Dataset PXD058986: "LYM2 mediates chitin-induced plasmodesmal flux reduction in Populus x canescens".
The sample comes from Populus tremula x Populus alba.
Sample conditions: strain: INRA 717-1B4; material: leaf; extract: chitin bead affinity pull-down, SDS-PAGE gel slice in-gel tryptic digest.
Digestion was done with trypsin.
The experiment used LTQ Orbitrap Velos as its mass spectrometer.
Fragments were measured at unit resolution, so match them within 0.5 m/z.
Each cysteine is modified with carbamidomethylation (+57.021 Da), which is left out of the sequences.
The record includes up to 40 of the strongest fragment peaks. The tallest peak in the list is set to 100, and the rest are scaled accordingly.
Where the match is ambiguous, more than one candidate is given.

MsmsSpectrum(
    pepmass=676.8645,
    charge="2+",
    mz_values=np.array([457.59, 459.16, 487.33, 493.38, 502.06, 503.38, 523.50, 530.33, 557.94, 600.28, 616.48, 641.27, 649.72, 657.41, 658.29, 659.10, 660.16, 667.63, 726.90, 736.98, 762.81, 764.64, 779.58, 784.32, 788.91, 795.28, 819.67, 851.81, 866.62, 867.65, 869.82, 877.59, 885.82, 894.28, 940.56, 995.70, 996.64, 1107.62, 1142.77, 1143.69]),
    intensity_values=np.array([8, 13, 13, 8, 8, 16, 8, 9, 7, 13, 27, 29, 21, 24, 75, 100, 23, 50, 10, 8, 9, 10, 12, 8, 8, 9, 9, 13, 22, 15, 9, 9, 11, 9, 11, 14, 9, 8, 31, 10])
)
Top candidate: PLFESYITNLR (confident, 99%)
PTMs: none; Calculated mass: 1351.7136 Da; Precursor error: +0.6 ppm; Backbone bonds with an ion: 6 of 10
Marked peaks: 487.33 is b4, 503.38 is y4, 616.48 is y5, 667.63 is precursor-18^2+, 779.58 is y6, 866.62 is y7, 867.65 is y7 13C, 995.70 is y8, 996.64 is y8 13C, 1142.77 is y9, 1143.69 is y9 13C